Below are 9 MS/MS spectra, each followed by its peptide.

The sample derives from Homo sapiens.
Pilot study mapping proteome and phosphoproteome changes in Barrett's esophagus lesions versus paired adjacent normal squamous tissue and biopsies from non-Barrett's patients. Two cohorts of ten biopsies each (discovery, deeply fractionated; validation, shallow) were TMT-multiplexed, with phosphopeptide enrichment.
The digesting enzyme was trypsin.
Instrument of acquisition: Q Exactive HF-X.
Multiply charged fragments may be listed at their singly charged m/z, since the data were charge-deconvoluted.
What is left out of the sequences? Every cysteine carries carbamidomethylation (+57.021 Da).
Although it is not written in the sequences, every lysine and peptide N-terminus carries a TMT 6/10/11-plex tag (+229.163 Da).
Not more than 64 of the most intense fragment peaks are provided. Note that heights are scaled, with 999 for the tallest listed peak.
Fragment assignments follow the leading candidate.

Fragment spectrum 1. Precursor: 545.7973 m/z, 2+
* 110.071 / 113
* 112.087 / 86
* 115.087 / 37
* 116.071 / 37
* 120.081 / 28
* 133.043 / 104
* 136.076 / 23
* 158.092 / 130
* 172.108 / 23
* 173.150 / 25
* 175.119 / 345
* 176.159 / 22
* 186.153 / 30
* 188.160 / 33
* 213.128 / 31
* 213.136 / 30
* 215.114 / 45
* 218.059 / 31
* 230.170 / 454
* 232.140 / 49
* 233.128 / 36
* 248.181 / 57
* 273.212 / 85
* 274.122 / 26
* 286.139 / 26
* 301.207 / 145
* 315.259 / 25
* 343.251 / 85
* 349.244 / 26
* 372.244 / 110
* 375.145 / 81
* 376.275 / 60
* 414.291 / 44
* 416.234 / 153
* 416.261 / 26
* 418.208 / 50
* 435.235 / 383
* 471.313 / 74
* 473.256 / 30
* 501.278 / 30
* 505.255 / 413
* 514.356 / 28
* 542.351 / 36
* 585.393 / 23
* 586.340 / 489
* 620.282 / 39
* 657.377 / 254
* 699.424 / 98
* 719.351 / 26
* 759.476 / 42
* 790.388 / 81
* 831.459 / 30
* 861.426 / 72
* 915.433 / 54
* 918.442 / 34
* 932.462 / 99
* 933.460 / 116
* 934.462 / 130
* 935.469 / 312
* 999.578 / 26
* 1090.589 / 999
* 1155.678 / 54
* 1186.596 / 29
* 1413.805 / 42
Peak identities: 175.119 is y1, 232.140 is y2, 505.255 is y4, 620.282 is y5, 719.351 is y6, 790.388 is y7, 301.207 is b1, 372.244 is b2, 471.313 is b3, 586.340 is b4, 699.424 is b5, 158.092 is y1-NH3, 215.114 is y2-NH3, 375.145 is y3-NH3, 273.212 is a1, 1090.589 is precursor, 286.139 is int(AVD), 112.087 is imm(R-NH3), 133.043 is imm(C(cam)), 230.170 is cleaved tag
Leading candidate: AAVDLCGR (secure, 99%)
Calculated mass: 1089.5804 Da
Species: Homo sapiens
Observed mass: 1089.580 Da
Residues the ladder does not order: none

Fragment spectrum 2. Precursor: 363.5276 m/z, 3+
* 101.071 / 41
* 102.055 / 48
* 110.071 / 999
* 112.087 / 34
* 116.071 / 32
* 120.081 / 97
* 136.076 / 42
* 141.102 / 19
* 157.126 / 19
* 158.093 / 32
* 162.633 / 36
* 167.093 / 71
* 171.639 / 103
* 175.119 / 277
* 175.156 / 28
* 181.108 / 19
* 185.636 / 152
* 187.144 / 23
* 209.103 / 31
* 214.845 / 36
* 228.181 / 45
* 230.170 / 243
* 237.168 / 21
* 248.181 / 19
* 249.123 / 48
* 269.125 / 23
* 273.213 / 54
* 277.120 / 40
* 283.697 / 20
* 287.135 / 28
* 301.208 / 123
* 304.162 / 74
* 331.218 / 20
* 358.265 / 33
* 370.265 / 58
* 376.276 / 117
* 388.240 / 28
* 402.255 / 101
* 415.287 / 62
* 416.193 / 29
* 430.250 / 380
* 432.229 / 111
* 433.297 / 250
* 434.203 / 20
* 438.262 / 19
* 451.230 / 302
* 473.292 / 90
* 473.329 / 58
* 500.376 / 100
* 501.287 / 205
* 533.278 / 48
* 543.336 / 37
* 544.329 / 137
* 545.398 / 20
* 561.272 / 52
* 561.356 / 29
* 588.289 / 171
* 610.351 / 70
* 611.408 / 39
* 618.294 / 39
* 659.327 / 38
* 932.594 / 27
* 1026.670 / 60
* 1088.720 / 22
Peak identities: 175.119 is y1, 304.162 is y2, 451.230 is y3, 588.289 is y4, 659.327 is y5, 301.208 is b1, 430.250 is b2, 501.287 is b3, 158.093 is y1-NH3, 287.135 is y2-NH3, 434.203 is y3-NH3, 273.213 is a1, 402.255 is a2, 473.292 is a3, 181.108 is int(AH-CO), 209.103 is int(AH), 249.123 is int(FE-CO), 277.120 is int(FE), 102.055 is imm(E), 110.071 is imm(H), 112.087 is imm(R-NH3), 120.081 is imm(F), 230.170 is cleaved tag
Leading candidate: AEAHFER (secure, 99%)
Calculated mass: 1087.5613 Da
Species: Homo sapiens
Observed mass: 1087.561 Da
Residues the ladder does not order: none

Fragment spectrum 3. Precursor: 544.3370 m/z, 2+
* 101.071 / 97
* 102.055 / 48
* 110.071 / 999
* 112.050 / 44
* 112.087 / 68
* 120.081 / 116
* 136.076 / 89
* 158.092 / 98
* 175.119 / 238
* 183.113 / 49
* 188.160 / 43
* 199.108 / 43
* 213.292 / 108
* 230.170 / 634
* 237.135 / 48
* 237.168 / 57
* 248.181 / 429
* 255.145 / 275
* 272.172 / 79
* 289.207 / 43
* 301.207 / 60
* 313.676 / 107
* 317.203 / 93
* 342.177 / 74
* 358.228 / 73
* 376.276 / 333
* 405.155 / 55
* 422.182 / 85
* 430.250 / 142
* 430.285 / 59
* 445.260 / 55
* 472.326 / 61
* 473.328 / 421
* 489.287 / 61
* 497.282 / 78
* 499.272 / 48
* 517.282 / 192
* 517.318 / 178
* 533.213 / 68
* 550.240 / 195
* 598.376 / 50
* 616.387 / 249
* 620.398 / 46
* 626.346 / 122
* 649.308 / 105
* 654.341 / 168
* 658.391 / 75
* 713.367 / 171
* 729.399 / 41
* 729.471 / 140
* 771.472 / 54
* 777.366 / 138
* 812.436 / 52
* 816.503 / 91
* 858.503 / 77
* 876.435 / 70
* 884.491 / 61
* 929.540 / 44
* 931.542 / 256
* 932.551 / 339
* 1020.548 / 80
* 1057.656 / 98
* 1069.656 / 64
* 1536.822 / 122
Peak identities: 175.119 is y1, 272.172 is y2, 658.391 is y6, 771.472 is y7, 317.203 is b1, 430.285 is b2, 517.318 is b3, 616.387 is b4, 729.471 is b5, 816.503 is b6, 158.092 is y1-NH3, 255.145 is y2-NH3, 342.177 is y3-NH3, 598.376 is b4-H2O, 289.207 is a1, 112.087 is imm(R-NH3), 230.170 is cleaved tag
Leading candidate: SLSVLSPR (secure, 99%)
Calculated mass: 1086.6600 Da
Species: Homo sapiens
Observed mass: 1086.659 Da
Residues the ladder does not order: none

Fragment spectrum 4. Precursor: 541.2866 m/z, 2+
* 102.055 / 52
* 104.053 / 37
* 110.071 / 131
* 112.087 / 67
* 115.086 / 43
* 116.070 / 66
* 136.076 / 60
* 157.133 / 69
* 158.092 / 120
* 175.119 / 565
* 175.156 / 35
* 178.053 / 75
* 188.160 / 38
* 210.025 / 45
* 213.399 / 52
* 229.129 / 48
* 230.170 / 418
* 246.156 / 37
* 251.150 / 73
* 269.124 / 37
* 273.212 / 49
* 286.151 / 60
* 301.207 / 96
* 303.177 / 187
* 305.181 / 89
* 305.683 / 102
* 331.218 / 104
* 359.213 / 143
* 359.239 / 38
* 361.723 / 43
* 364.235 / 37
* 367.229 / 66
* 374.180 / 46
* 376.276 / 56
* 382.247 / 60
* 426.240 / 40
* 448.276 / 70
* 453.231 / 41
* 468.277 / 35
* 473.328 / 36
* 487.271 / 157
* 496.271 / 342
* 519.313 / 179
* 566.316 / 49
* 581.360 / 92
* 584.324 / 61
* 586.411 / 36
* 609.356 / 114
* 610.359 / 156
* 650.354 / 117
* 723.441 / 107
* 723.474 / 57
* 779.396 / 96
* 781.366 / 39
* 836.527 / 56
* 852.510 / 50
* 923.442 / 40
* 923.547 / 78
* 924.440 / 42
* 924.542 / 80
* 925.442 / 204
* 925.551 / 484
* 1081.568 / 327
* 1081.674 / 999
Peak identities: 175.119 is y1, 303.177 is y2, 781.366 is y6, 301.207 is b1, 448.276 is b2, 519.313 is b3, 650.354 is b4, 779.396 is b5, 158.092 is y1-NH3, 286.151 is y2-NH3, 273.212 is a1, 1081.568 is precursor, 102.055 is imm(E), 104.053 is imm(M), 112.087 is imm(R-NH3), 230.170 is cleaved tag
Leading candidate: AFAMEQR (secure, 98%)
Calculated mass: 1080.5589 Da
Species: Homo sapiens
Observed mass: 1080.559 Da
Residues the ladder does not order: none

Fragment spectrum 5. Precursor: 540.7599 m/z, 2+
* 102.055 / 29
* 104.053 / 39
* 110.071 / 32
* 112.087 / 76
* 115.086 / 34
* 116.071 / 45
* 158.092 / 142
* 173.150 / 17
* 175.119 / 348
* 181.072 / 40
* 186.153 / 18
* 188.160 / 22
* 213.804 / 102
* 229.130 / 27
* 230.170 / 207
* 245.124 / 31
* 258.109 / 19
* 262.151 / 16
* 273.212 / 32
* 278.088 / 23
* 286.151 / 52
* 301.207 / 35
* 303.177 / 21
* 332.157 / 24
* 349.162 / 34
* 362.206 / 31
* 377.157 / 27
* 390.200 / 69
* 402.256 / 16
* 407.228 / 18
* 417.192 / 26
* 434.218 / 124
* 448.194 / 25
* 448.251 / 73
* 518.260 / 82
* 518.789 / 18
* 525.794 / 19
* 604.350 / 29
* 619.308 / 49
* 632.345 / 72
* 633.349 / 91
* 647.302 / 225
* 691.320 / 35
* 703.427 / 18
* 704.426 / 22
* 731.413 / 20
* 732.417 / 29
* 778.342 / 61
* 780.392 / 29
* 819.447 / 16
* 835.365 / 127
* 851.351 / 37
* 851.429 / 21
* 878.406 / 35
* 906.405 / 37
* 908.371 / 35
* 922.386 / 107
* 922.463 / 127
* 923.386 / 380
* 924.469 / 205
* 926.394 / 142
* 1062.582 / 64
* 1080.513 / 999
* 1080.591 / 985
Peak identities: 175.119 is y1, 303.177 is y3, 434.218 is y4, 691.320 is y6, 390.200 is b1, 518.260 is b2, 647.302 is b3, 778.342 is b4, 835.365 is b5, 906.405 is b6, 158.092 is y1-NH3, 229.130 is y2-NH3, 286.151 is y3-NH3, 417.192 is y4-NH3, 362.206 is a1, 619.308 is a3, 878.406 is a6, 1080.513 is precursor, 102.055 is imm(E), 104.053 is imm(M), 112.087 is imm(R-NH3), 230.170 is cleaved tag
Leading candidate: CQEMGAR (secure, 98%)
Calculated mass: 1079.5055 Da
Species: Homo sapiens
Observed mass: 1079.505 Da
Residues the ladder does not order: none

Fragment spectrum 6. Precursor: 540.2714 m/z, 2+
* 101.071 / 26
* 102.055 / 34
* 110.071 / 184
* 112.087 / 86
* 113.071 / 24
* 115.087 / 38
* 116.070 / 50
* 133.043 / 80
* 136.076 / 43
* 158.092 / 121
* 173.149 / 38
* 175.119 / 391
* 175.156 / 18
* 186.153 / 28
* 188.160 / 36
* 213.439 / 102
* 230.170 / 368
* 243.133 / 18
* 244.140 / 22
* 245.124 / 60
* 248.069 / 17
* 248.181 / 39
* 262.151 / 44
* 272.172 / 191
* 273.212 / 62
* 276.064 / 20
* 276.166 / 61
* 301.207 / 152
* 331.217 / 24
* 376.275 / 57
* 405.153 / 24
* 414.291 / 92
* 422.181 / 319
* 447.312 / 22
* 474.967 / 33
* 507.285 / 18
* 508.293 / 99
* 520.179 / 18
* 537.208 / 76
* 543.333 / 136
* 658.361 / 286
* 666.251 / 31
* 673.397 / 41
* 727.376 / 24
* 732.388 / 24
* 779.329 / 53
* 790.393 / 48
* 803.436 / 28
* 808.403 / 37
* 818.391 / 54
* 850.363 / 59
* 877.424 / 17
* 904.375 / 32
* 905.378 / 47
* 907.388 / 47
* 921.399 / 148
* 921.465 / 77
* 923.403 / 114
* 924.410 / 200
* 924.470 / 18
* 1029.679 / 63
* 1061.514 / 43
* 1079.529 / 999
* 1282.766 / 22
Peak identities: 175.119 is y1, 262.151 is y2, 422.181 is y3, 537.208 is y4, 666.251 is y5, 779.329 is y6, 301.207 is b1, 414.291 is b2, 543.333 is b3, 658.361 is b4, 818.391 is b5, 158.092 is y1-NH3, 244.140 is y2-H2O, 245.124 is y2-NH3, 405.153 is y3-NH3, 520.179 is y4-NH3, 273.212 is a1, 790.393 is a5, 1079.529 is precursor, 102.055 is imm(E), 112.087 is imm(R-NH3), 133.043 is imm(C(cam)), 230.170 is cleaved tag
Leading candidate: ALEDCSR (secure, 99%)
Calculated mass: 1078.5280 Da
Species: Homo sapiens
Observed mass: 1078.528 Da
Residues the ladder does not order: none

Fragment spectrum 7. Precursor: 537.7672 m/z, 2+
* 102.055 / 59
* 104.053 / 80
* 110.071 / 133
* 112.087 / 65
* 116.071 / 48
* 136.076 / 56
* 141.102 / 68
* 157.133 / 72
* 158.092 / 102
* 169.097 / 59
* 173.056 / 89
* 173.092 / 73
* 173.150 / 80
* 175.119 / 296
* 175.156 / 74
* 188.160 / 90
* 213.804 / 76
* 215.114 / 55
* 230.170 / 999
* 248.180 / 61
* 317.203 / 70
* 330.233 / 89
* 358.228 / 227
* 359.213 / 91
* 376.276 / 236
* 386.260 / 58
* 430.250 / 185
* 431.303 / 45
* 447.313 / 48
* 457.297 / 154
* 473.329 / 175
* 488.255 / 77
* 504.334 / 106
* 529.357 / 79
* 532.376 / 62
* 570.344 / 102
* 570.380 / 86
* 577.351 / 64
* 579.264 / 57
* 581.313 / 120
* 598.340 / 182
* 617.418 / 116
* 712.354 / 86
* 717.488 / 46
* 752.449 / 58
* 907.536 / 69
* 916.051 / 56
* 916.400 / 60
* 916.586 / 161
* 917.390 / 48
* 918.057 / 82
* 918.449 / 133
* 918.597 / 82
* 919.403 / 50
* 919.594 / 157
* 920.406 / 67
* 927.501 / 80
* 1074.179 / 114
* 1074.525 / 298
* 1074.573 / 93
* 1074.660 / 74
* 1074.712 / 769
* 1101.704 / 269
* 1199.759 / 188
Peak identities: 175.119 is y1, 317.203 is b1, 581.313 is b3, 712.354 is b4, 158.092 is y1-NH3, 215.114 is y2-NH3, 1074.525 is precursor, 104.053 is imm(M), 112.087 is imm(R-NH3), 136.076 is imm(Y), 230.170 is cleaved tag
Leading candidate: SYTMMGR (probable, 90%)
Calculated mass: 1073.5201 Da
Species: Homo sapiens
Observed mass: 1073.520 Da
Residues the ladder does not order: Y2-T3, M5-G6

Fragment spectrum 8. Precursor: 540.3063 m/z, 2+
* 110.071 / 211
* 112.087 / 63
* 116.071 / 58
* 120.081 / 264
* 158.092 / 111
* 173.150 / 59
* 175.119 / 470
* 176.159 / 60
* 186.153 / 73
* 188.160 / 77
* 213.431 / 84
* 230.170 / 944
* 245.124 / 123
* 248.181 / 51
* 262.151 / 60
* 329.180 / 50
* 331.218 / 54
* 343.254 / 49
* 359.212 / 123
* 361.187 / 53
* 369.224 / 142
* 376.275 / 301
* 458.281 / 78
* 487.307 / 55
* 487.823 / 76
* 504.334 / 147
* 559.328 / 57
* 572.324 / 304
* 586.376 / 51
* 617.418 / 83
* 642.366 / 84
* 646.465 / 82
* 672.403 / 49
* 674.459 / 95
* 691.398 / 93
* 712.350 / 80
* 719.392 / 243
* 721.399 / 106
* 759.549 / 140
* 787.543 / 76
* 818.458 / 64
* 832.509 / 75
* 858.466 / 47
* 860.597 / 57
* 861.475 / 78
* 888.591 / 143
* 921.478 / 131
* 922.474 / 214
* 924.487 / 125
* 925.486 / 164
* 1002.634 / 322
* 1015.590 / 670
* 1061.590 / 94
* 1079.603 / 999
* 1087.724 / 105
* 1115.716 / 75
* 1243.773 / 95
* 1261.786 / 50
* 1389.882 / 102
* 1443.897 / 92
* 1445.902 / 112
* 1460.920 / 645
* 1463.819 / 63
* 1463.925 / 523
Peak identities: 175.119 is y1, 262.151 is y2, 721.399 is y6, 359.212 is b1, 458.281 is b2, 572.324 is b3, 719.392 is b4, 818.458 is b5, 158.092 is y1-NH3, 245.124 is y2-NH3, 331.218 is a1, 691.398 is a4, 1079.603 is precursor, 112.087 is imm(R-NH3), 120.081 is imm(F), 230.170 is cleaved tag
Leading candidate: EVNFVSR (secure, 98%)
Calculated mass: 1078.5974 Da
Species: Homo sapiens
Observed mass: 1078.598 Da
Residues the ladder does not order: none

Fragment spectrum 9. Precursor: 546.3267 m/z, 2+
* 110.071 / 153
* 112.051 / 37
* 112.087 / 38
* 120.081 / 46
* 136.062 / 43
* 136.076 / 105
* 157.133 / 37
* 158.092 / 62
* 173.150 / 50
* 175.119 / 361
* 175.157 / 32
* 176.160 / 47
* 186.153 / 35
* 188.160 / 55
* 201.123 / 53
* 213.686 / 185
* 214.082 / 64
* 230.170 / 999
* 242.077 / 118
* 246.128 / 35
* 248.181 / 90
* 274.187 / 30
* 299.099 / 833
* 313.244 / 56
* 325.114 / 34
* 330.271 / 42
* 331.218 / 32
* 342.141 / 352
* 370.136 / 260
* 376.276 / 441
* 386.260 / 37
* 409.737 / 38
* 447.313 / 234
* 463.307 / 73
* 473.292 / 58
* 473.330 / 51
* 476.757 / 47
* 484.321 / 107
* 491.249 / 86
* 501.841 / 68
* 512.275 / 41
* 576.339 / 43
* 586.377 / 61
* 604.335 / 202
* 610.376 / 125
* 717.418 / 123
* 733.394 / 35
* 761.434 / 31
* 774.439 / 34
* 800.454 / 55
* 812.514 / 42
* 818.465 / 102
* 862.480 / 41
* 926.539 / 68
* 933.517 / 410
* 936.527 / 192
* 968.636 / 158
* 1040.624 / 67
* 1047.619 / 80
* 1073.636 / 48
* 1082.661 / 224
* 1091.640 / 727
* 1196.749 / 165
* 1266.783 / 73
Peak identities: 175.119 is y1, 274.187 is y2, 761.434 is y6, 331.218 is b1, 491.249 is b2, 604.335 is b3, 717.418 is b4, 818.465 is b5, 158.092 is y1-NH3, 800.454 is b5-H2O, 576.339 is a3, 1091.640 is precursor, 112.087 is imm(R-NH3), 230.170 is cleaved tag
Leading candidate: TCLLTVR (probable, 90%)
Calculated mass: 1090.6372 Da
Species: Homo sapiens
Observed mass: 1090.639 Da
Residues the ladder does not order: none